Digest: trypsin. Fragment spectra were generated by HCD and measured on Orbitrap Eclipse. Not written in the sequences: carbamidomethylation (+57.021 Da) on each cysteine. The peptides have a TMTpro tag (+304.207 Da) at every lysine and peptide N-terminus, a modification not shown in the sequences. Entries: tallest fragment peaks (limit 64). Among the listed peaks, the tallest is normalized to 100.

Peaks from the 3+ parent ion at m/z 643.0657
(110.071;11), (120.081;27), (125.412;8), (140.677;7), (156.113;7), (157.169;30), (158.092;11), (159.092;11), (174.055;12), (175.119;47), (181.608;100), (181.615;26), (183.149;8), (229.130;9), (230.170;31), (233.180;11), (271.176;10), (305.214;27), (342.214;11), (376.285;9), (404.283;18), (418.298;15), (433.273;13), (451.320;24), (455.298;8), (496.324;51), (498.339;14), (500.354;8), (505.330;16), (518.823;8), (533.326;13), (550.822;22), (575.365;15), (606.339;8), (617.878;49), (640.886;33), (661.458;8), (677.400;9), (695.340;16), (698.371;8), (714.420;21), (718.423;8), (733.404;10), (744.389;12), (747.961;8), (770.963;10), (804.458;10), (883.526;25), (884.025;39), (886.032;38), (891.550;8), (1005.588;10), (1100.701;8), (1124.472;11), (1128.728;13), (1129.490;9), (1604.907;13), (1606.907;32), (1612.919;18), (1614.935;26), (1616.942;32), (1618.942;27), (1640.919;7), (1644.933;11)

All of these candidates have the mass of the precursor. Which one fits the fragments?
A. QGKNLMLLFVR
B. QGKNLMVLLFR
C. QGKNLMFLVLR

Choice C (QGKNLMFLVLR). Looking at matched b and y ions, we get 8 for A, 8 for B and 11 for C.

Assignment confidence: 0.99
Peak annotations:
y1	175.119
b6^2	640.886
immonium F	120.081
whole tag	305.214
b7^2	714.420
b5^2	575.365
b1	433.273
y1-NH3	158.092
b8^2	770.963
y8	1005.588
y2-NH3	271.176
y10^2	747.961
b4^2	518.823
y4	500.354
y7	891.550